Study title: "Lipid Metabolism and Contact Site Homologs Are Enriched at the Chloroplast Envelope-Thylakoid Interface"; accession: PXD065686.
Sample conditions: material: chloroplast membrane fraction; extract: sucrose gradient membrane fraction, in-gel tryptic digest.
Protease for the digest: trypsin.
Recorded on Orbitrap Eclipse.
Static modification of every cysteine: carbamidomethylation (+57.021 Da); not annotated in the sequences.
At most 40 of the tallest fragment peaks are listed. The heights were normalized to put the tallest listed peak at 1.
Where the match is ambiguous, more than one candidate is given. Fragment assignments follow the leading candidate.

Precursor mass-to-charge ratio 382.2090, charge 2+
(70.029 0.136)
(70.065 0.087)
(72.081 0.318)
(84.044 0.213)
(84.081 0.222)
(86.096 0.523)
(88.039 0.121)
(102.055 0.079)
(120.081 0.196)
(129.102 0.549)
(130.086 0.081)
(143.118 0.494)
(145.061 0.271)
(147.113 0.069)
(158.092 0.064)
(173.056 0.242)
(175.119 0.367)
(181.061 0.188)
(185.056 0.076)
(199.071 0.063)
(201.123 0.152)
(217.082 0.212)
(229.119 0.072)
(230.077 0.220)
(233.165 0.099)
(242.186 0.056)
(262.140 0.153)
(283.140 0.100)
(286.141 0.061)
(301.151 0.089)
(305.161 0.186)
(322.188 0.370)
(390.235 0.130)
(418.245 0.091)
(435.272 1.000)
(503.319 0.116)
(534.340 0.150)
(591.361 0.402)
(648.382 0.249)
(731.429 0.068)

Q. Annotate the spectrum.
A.
m/z 72.081: imm. V
m/z 86.096: imm. L/I
m/z 88.039: a1
m/z 120.081: imm. F
m/z 145.061: a2
m/z 158.092: y1-NH3
m/z 173.056: b2
m/z 175.119: y1
m/z 230.077: b3
m/z 305.161: y2-NH3
m/z 322.188: y2
m/z 418.245: y3-NH3
m/z 435.272: y3
m/z 534.340: y4
m/z 591.361: y5
m/z 648.382: y6

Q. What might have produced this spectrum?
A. N(deam)GGVLFR
Probability correct: 0.99

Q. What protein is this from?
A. DUF1995 domain-containing protein (KIW84_024099, A0A9D4YIH7, Pisum sativum), residues 284 to 290.